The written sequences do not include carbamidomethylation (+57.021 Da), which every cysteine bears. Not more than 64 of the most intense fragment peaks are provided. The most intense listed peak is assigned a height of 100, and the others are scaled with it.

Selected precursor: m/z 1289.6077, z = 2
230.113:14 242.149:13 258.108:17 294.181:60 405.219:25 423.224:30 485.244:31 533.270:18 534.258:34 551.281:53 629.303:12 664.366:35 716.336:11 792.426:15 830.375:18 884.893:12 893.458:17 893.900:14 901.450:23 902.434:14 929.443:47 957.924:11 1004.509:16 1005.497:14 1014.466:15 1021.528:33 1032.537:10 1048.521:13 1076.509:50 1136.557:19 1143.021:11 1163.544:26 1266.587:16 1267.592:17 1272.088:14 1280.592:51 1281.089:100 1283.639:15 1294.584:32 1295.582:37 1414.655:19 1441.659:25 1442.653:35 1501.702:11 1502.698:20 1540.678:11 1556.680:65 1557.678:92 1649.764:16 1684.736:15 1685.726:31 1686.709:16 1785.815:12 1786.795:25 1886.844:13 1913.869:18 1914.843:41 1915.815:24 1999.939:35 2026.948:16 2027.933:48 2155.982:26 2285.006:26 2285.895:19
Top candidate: no reliable match
Measured neutral mass: 2577.201 Da

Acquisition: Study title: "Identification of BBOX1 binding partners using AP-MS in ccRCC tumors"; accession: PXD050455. Biological source: Homo sapiens. Recorded for this sample: material: cell-derived xenograft tumor; extract: HA-agarose immunoprecipitate, tryptic digest. The proteins were cleaved with trypsin. Fragment spectra were generated by HCD and measured on Q Exactive HF.